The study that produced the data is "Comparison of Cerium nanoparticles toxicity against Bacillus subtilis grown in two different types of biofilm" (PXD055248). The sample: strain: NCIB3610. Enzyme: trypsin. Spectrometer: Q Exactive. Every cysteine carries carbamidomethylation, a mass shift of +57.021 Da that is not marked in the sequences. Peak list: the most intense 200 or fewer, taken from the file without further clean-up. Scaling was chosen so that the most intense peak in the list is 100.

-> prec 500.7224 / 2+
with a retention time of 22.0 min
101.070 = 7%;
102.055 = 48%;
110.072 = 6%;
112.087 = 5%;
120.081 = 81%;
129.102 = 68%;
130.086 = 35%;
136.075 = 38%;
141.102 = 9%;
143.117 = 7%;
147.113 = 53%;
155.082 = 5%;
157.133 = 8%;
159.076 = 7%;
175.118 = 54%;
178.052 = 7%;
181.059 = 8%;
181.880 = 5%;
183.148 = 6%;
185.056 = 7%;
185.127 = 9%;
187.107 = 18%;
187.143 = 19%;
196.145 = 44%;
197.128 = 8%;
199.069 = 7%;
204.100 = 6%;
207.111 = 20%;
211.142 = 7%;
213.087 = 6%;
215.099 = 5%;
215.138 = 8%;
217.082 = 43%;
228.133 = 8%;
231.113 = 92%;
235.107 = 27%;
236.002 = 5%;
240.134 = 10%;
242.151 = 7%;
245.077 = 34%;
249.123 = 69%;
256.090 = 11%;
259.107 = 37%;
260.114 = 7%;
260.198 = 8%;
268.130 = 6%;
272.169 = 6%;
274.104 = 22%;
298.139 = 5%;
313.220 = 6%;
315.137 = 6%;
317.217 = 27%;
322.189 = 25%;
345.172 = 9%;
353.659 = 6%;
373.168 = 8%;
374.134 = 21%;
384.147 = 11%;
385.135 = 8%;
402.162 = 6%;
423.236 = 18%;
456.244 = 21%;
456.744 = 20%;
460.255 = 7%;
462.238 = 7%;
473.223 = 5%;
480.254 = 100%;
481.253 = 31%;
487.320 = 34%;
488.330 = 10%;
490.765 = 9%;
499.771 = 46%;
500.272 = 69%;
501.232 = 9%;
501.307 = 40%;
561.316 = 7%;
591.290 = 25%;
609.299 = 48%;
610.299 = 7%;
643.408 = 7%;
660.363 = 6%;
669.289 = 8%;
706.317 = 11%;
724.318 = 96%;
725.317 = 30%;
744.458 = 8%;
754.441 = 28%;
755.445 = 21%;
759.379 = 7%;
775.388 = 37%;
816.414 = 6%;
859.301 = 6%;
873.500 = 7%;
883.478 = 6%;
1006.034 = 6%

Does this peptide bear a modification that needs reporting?
Modifications to report: none.

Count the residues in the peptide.
8 residues long.

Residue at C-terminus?
Arginine [R].

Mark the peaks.
- a1, 102.055
- imm R-NH3, 112.087
- imm F, 120.081
- y1, 175.118
- a2, 249.123
- b2-H2O, 259.107
- y2, 322.189
- y6-H2O(2+), 353.659
- b3-H2O, 374.134
- y3, 423.236
- y4-H2O, 462.238
- y4, 480.254
- y4 iso1, 481.253
- y5-H2O, 591.290
- y5, 609.299
- y5 iso1, 610.299
- y6-H2O, 706.317
- y6, 724.318
- y6 iso1, 725.317

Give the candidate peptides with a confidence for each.
EFDEGTFR [secure]